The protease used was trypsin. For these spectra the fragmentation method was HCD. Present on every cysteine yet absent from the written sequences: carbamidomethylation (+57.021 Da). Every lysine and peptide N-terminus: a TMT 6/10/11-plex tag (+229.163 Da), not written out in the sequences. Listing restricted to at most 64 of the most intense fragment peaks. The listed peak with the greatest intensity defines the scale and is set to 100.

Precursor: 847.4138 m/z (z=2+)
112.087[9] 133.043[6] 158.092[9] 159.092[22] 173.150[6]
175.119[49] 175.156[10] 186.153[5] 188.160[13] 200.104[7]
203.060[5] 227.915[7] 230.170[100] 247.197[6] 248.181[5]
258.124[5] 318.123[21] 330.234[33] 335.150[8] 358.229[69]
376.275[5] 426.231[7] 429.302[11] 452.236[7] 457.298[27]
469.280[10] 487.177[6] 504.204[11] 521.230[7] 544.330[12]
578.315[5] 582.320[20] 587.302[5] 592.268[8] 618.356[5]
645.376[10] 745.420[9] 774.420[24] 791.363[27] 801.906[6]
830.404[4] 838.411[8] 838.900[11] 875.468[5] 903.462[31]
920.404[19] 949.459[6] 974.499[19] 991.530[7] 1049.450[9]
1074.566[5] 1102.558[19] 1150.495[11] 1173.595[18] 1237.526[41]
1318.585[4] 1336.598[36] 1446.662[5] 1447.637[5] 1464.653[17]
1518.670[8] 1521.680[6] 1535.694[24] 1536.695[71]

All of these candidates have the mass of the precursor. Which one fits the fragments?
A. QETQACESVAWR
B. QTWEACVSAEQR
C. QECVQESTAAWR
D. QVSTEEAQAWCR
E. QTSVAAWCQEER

Option: D; peptide: QVSTEEAQAWCR. Number of matched b and y ions: 3 for A, 4 for B, 3 for C, 19 for D and 5 for E.

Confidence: 99%
Labelled peaks:
whole tag	230.170
b1	358.229
y1	175.119
y10	1237.526
y11	1336.598
a1	330.234
b6	903.462
b2	457.298
y6	791.363
b5	774.420
imm. W	159.092
y2-NH3	318.123
y7	920.404
b8	1102.558
b7	974.499
b9	1173.595
b3	544.330
y3-NH3	504.204
parent-NH3^2+	838.900
y9	1150.495
a2	429.302
b4	645.376
imm. R-NH3	112.087
y8	1049.450
y1-NH3	158.092
y4	592.268
parent-H2O^2+	838.411
y2	335.150
y3	521.230
int AQ	200.104
imm. C(cam)	133.043
a8	1074.566
a6	875.468
int AW	258.124
y11-H2O	1318.585